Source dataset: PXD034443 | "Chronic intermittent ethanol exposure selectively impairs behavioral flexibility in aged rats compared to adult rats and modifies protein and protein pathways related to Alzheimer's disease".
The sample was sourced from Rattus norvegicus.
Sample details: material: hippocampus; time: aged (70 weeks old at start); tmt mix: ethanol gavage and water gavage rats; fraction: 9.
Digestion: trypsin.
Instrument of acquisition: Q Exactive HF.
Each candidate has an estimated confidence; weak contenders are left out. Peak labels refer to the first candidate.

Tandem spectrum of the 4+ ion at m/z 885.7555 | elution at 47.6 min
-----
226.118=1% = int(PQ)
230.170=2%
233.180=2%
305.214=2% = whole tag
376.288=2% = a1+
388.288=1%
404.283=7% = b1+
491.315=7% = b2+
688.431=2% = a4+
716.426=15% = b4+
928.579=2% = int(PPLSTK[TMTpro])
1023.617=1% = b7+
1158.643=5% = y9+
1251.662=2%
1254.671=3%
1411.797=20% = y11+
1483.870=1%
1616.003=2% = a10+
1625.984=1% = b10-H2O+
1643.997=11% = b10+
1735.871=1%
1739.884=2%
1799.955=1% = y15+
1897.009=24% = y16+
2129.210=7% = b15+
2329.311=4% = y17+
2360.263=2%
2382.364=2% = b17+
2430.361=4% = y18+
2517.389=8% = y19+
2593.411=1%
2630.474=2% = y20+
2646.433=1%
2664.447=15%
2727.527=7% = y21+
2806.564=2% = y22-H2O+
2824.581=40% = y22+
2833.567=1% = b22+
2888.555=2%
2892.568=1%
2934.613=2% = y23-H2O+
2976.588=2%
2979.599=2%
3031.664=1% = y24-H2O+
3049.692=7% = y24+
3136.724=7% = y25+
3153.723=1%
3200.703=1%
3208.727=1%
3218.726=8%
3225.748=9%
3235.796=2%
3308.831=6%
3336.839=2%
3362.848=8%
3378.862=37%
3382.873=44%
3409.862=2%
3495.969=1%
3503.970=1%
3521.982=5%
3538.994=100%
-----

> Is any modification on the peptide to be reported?
Yes. Reportable: a TMTpro tag on the N-terminus, a TMTpro tag on K10 and a TMTpro tag on K26.

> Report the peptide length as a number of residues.
26 residues.

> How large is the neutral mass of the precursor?
3538.993 Da, found by subtracting 1.00728 from the m/z and multiplying the difference by 4.

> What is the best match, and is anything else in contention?
1. [TMTpro]-VSPQPPLSTK[TMTpro]PSTAEPRPPAGEAQGK[TMTpro] (prob. 99%)

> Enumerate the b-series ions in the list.
b1, b2, b4, b7, b10, b15, b17 and b22.

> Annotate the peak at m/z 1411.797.
m/z 1411.797, ion y11+, the last 11 residues (PRPPAGEAQGK), charge 1+.